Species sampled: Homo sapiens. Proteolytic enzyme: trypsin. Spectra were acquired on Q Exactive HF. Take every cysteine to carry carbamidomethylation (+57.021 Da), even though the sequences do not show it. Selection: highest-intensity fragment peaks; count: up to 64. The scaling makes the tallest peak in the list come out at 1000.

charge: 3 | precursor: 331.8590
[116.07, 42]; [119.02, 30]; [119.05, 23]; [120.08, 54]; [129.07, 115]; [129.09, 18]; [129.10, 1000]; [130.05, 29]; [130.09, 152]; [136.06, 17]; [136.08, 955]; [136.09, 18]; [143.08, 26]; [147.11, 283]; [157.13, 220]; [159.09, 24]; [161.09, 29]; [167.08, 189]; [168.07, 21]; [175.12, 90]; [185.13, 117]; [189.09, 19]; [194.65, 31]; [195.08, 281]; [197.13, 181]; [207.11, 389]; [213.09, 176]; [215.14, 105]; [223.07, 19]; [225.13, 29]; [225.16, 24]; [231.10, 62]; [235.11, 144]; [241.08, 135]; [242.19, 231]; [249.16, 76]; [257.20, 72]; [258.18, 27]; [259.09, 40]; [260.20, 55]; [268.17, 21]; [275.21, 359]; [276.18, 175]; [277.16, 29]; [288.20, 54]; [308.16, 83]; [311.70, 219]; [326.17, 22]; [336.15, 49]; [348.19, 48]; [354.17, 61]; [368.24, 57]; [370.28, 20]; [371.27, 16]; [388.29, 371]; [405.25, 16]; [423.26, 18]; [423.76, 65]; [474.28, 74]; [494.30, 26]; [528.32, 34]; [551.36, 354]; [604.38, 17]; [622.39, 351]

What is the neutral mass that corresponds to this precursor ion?
A neutral mass of 992.555 Da follows from (m/z − 1.00728) × 3.

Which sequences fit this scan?
  EELAYLKK | 0.99

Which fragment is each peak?
129.10: y1-H2O+
130.09: y1-NH3+
136.08: imm(Y)
147.11: y1+
157.13: LA-CO internal
185.13: LA internal
194.65: y3++
207.11: AY-CO internal
231.10: a2+
235.11: AY internal
241.08: b2-H2O+
242.19: LK internal
249.16: YL-CO internal
257.20: y2-H2O+
258.18: y2-NH3+
259.09: b2+
275.21: y2+
276.18: y4++
277.16: YL internal
311.70: y5++
348.19: LAY internal
354.17: b3-H2O+
368.24: y6++
370.28: y3-H2O+
371.27: y3-NH3+
388.29: y3+
405.25: YLK internal
423.76: y7-H2O++
551.36: y4+
622.39: y5+

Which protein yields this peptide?
Keratin, type I cytoskeletal 14 (KRT14, P02533), residues 244 to 251 (not unique: other genes encoding it, 5).

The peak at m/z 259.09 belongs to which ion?
m/z 259.09 represents b2+, namely the first 2 residues (EE), charge 1+.

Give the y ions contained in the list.
y1, y2, y3, y4, y5 and y6.

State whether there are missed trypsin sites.
After K7; 1 in total.